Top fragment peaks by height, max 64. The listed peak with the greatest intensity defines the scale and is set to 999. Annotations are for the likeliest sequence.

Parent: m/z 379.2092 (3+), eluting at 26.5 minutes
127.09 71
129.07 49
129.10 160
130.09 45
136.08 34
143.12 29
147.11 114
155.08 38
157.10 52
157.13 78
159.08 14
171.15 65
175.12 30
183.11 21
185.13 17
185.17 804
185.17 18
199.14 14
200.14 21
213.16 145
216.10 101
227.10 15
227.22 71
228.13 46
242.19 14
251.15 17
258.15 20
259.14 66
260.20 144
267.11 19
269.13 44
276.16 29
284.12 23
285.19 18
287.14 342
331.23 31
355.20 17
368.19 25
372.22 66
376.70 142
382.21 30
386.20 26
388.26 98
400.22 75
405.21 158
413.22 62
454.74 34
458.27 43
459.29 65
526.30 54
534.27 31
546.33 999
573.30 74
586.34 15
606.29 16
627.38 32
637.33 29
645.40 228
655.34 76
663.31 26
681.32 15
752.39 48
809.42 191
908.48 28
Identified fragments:
| m/z | ion |
|---|---|
| 147.11 | y1 |
| 276.16 | y2 |
| 413.22 | y3 |
| 526.30 | y4 |
| 655.34 | y5 |
| 752.39 | y6 |
| 376.70 | y6^2 |
| 809.42 | y7 |
| 405.21 | y7^2 |
| 908.48 | y8 |
| 454.74 | y8^2 |
| 129.07 | b2 |
| 228.13 | b3 |
| 129.10 | y1-H2O |
| 130.09 | y1-NH3 |
| 258.15 | y2-H2O |
| 637.33 | y5-H2O |
| 200.14 | a3 |
| 284.12 | internal GPE |
| 606.29 | internal PELHE |
Peptide: AGVVGPELHEK, 99%
Chemical formula: C50H82N14O16
Monoisotopic mass: 1134.6033 Da
Precursor error: +2.2 ppm
Share of listed intensity explained: 24%
Bonds covered: 9 of 10
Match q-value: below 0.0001
Protein match: Plectin isoform X1 (plecb, A0A8M9PDC8)
Species: Danio rerio
Neutral mass: 1134.606 Da

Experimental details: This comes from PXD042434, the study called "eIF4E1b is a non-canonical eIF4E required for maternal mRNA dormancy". This one is from Danio rerio. The digestion used trypsin. Fragmentation was done with HCD.